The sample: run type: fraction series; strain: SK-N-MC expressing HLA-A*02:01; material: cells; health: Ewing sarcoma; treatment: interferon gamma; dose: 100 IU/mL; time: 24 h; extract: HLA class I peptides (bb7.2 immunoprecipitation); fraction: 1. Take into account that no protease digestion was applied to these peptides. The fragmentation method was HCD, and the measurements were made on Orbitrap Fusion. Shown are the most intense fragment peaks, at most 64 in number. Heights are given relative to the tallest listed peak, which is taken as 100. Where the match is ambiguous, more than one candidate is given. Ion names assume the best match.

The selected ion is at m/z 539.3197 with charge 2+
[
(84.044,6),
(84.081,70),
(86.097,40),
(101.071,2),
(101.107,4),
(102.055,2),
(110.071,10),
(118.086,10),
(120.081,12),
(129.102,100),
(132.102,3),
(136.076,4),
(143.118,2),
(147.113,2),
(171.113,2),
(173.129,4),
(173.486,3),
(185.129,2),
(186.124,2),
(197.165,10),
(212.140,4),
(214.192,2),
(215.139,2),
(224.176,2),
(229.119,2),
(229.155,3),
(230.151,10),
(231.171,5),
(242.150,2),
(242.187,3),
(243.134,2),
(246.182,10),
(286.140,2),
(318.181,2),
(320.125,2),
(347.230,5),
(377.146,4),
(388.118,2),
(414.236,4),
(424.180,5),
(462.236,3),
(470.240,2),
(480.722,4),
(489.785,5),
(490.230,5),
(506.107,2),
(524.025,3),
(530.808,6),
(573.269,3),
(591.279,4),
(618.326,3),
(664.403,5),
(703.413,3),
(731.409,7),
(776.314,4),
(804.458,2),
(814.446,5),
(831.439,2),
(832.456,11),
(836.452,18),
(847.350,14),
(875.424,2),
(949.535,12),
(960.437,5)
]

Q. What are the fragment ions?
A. 84.081 imm. K-NH3 | 86.097 imm. L/I | 836.452 y8 | 949.535 y9 | 120.081 imm. F | 832.456 b8 | 118.086 y1 | 246.182 y2 | 731.409 b7 | 530.808 prec-NH3 2+ | 664.403 y6 | 347.230 y3 | 814.446 b8-H2O | 377.146 internal GDFG | 414.236 b4 | 101.107 a1 | 703.413 a7 | 229.155 y2-NH3 | 618.326 b6 | 242.187 b2 | 214.192 a2 | 320.125 internal GDF | 286.140 internal IGD | 224.176 b2-H2O | 804.458 a8 | 318.181 internal FGL

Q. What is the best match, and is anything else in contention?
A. KIGDFGLTKV
Confidence: 0.99
Lower-ranked matches: none found

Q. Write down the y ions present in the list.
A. y1, y2, y3, y6, y8 and y9.